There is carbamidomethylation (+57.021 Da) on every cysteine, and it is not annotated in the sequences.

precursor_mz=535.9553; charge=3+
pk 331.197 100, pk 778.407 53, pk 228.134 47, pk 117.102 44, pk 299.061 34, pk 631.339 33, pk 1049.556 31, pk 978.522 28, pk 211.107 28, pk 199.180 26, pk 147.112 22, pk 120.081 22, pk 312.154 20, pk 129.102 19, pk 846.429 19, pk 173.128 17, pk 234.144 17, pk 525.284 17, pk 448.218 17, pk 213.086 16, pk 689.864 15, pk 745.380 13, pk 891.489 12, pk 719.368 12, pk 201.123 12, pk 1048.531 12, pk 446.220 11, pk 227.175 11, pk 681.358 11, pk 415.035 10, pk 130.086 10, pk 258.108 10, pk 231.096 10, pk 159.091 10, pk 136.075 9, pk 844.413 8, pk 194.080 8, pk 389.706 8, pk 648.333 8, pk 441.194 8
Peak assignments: y1 (147.11); y2 (234.14); y3 (331.20); y4 (446.22); y6 (631.34); y7 (778.41); y7^2 (389.71); y8 (891.49); y9 (978.52); y10 (1049.56); y10^2 (525.28); y13^2 (689.86); b2 (228.13); y1-H2O (129.10); y1-NH3 (130.09); y14-NH3^2 (745.38); b2-NH3 (211.11); b4-NH3 (441.19); int. TV-CO (173.13); int. TV (201.12); int. DP (213.09); int. ET (231.10); int. QE (258.11); int. FGKD (448.22); immonium F (120.08)
Possible identities: {"VQETVASIFGKDPSK": "99%"}
PTMs: none
Molecular formula: C71H116N18O24
Share of listed intensity explained: 70%
Bond coverage: 10 of 14
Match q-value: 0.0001
From protein: Uncharacterized protein (AXG93_1962s1700, A0A176WF98)
Residues the ladder does not order: V1-Q2, E3-V5, G10-K11

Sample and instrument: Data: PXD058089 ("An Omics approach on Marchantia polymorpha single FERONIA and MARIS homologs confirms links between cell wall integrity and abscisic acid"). Biological source: Marchantia polymorpha. Experimental condition: run type: fraction series; material: thallus with rhizoids; pooled conditions: Tak-1, Tak-2, Mpfer-1, Mpmri-1; extract: strong cation exchange fractionation; fraction: SCX fraction 7. The proteins were cleaved with trypsin. The mass spectrometer used was Q Exactive Plus, with HCD as the fragmentation method.